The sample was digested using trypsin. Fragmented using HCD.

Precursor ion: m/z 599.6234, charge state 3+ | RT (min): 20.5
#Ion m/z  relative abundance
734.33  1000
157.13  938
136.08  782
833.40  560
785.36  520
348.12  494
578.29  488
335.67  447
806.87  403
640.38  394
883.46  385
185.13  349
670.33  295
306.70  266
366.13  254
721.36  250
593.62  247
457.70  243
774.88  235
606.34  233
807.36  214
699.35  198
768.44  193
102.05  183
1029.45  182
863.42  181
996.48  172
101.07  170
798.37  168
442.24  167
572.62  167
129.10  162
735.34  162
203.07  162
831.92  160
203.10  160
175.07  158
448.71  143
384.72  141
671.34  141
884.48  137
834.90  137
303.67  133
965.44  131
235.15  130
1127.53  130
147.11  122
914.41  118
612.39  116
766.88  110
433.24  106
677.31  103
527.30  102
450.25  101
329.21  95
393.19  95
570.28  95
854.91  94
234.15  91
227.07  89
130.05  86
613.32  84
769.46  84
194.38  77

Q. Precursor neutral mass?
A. Subtract 1.00728 from the m/z and multiply the result by 3: 1795.848 Da.

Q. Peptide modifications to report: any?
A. Yes, the peptide bears oxidation on M14.

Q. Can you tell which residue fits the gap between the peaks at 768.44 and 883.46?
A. The interval measures 115.02 and matches aspartate (D), residue mass 115.03.

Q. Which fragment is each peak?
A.
m/z 147.11: y1 +K
m/z 450.25: y3 +RM[Oxidation]
m/z 613.32: y4 +Y
m/z 670.33: y5 +G
m/z 335.67: y5(2+)
m/z 785.36: y6 +D
m/z 393.19: y6(2+)
m/z 914.41: y7 +E
m/z 457.70: y7(2+)
m/z 1029.45: y8 +D
m/z 806.87: y13(2+)
m/z 863.42: y14(2+) +L
m/z 185.13: b2 +AL
m/z 527.30: b5 +ERG
m/z 640.38: b6 +L
m/z 768.44: b7 +Q
m/z 384.72: b7(2+)
m/z 883.46: b8 +D
m/z 442.24: b8(2+)
m/z 1127.53: b10 +ED
m/z 129.10: y1-H2O
m/z 606.34: y5-CH4SO
m/z 303.67: y5-CH4SO(2+)
m/z 721.36: y6-CH4SO
m/z 448.71: y7-H2O(2+)
m/z 965.44: y8-CH4SO
m/z 774.88: y13-CH4SO(2+)
m/z 798.37: y13-NH3(2+)
m/z 854.91: y14-NH3(2+)
m/z 157.13: a2
m/z 578.29: parent-CH4SO(3+)
m/z 593.62: parent-H2O(3+)
m/z 101.07: Q immonium
m/z 102.05: E immonium
m/z 136.08: Y immonium

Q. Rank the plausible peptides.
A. ALERGLQDEDGYRM[Oxidation]K [0.99]